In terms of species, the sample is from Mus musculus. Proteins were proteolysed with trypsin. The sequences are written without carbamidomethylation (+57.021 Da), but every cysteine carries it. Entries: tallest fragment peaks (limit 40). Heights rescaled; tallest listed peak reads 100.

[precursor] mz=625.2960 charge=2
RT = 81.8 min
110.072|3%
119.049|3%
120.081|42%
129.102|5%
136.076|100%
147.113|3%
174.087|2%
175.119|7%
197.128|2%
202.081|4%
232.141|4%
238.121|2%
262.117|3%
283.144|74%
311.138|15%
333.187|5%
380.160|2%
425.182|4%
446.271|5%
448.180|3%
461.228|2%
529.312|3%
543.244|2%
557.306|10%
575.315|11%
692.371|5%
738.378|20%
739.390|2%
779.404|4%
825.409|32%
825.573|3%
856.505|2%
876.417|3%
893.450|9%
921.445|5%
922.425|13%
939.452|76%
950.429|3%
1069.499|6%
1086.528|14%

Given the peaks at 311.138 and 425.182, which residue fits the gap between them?
The difference is 114.044, which corresponds to asparagine (N), residue mass 114.043.

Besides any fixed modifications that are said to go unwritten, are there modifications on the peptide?
Yes, the peptide has formylation on T6.

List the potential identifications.
#1 YFNSYT(+27.99)LTGR: 0.90

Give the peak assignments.
175.119: y1
232.141: y2
333.187: y3
446.271: y4
575.315: y5
738.378: y6
825.409: y7
939.452: y8
1086.528: y9
311.138: b2
425.182: b3
557.306: y5-H2O
921.445: y8-H2O
922.425: y8-NH3
461.228: y8-H2O 2+
1069.499: y9-NH3
283.144: a2
174.087: int NS-CO
202.081: int NS
262.117: int FN
120.081: immonium F
136.076: immonium Y

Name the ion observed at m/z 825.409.
The peak at m/z 825.409 is assigned to y7, which represents the last 7 residues (SYTLTGR), charge 1+.

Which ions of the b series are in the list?
b2 and b3.

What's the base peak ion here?
m/z 136.076 is immonium Y: the immonium ion of tyrosine.

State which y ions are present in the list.
y1, y2, y3, y4, y5, y6, y7, y8 and y9.